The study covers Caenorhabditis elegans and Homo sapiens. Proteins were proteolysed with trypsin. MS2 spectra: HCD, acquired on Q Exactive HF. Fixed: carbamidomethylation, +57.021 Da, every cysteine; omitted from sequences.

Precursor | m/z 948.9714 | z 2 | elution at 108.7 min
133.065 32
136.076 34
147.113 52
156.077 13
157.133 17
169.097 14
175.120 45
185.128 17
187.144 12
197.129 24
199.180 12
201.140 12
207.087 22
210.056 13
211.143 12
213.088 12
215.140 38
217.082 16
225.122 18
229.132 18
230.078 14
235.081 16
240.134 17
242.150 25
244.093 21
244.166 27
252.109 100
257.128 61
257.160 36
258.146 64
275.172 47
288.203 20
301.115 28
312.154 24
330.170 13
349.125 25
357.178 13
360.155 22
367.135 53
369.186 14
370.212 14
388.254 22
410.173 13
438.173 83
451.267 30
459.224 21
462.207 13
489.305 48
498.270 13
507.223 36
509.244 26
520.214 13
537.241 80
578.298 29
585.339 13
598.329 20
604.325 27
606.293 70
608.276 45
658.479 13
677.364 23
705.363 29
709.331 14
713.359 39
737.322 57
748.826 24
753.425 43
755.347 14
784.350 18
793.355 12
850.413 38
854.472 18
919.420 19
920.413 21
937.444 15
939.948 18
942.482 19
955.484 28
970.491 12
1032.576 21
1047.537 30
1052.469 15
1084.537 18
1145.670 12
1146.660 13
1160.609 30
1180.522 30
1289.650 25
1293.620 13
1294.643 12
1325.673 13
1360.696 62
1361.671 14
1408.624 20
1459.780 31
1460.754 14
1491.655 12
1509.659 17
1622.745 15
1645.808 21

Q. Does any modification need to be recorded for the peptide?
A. The answer is no.

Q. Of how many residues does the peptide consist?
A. 17 residues long.

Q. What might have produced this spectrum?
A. HNDAVAELSDQLDTIQK (confident)

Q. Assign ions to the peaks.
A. {"147.113": "y1", "187.144": "TI-CO internal", "197.129": "TI-H2O internal", "215.140": "TI internal", "217.082": "DT internal", "230.078": "ND internal", "235.081": "b2-NH3", "242.150": "QL internal", "244.093": "DQ internal", "252.109": "b2", "257.160": "y2-H2O", "258.146": "y2-NH3", "275.172": "y2", "301.115": "NDA internal", "349.125": "b3-H2O", "357.178": "DQL internal", "367.135": "b3", "388.254": "y3", "438.173": "b4", "489.305": "y4", "509.244": "a5", "520.214": "b5-NH3", "537.241": "b5", "604.325": "y5", "608.276": "b6", "709.331": "a7", "737.322": "b7", "755.347": "b14 2+", "850.413": "b8", "919.420": "b9-H2O", "920.413": "b9-NH3", "937.444": "b9", "939.948": "p-H2O 2+", "942.482": "y8-H2O", "1047.537": "y9", "1052.469": "b10", "1160.609": "y10", "1180.522": "b11", "1289.650": "y11", "1293.620": "b12", "1360.696": "y12", "1408.624": "b13", "1459.780": "y13", "1491.655": "b14-H2O", "1509.659": "b14", "1622.745": "b15", "1645.808": "y15"}

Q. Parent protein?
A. MYOsin heavy chain structural genes (myo-5, Q21000, Caenorhabditis elegans), residues 1206 to 1222.

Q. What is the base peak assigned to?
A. m/z 252.109 is labelled b2, which refers to the first 2 residues (HN), charge 1+.